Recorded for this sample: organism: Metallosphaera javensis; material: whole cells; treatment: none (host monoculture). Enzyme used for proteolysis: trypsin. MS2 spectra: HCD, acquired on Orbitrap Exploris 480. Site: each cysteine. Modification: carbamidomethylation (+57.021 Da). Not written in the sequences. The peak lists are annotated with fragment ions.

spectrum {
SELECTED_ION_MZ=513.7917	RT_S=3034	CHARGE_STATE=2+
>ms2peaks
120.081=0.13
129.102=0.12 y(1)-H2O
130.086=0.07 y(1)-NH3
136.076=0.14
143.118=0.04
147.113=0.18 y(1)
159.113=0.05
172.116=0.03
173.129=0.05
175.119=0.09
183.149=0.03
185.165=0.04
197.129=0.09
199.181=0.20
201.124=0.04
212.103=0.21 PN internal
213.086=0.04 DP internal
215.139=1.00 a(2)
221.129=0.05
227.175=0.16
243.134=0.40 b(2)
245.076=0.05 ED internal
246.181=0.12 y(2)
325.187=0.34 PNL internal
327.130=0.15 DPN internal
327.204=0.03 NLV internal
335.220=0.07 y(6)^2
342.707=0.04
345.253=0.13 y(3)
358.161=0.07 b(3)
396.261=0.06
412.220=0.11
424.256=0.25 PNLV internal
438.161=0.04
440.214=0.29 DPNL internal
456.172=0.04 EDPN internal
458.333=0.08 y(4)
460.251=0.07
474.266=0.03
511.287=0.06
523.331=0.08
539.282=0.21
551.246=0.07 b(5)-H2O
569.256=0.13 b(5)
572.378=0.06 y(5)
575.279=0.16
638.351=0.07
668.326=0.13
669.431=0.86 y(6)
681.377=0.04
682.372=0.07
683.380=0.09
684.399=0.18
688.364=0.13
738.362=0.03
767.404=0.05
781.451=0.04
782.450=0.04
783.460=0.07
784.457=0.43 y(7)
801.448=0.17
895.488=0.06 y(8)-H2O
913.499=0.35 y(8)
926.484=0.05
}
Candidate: IEDPNLVVK
Confidence: 90%
Modifications: none; Calculated mass: 1025.5757 Da; Precursor mass error: -6.7 ppm; Matched intensity: 64%; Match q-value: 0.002; Precursor neutral mass: 1025.569 Da